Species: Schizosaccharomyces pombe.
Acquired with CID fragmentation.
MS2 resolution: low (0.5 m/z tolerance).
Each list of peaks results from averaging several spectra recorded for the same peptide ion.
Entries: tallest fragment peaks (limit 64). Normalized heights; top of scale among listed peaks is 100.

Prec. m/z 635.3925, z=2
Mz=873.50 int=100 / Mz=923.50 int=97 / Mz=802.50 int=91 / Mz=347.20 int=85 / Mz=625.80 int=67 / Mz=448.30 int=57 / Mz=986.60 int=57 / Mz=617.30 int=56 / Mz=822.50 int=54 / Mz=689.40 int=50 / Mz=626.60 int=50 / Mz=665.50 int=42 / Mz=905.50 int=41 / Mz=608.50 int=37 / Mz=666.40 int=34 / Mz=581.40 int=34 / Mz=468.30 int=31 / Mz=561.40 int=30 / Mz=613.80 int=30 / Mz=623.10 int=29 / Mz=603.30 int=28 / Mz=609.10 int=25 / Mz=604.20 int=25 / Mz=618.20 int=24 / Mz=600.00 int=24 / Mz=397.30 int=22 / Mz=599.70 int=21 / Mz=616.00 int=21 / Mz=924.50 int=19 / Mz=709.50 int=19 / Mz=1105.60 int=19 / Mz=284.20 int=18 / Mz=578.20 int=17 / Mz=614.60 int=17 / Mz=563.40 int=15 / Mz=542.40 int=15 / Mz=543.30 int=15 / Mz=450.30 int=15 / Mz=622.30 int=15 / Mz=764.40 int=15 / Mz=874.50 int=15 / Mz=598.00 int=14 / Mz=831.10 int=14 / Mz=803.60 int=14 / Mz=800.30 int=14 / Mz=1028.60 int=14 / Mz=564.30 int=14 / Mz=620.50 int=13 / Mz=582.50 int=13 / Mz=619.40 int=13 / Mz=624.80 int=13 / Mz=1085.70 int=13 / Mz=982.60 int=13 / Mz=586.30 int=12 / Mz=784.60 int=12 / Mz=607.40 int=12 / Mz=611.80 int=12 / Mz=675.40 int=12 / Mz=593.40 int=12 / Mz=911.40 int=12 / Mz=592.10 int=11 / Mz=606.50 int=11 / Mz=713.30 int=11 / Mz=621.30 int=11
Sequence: SPVLALQLTSIK
Assignment confidence: 0.99
Close rivals: none
Modified residues: none; Monoisotopic mass: 1268.7704 Da; Share of listed intensity explained: 54%; Backbone bonds with an ion: 9 of 11; Protein: Uncharacterized protein C31A2.10 (SPAC31A2.10, Q09721); Stretches of unproven order: S10-K12
Peak annotations:
284.20,b3
347.20,y3
397.30,b4
448.30,y4
450.30,b5-H2O
468.30,b5
543.30,y5-H2O or y10++
561.40,y5
563.40,b6-H2O
581.40,b6
582.50,b6 M+1
592.10,y11++
689.40,y6
709.50,b7
802.50,y7
803.60,y7 M+1
822.50,b8
873.50,y8
874.50,y8 M+1
905.50,b9-H2O
923.50,b9
924.50,b9 M+1
982.60,a10
986.60,y9
1085.70,y10
1105.60,b11-H2O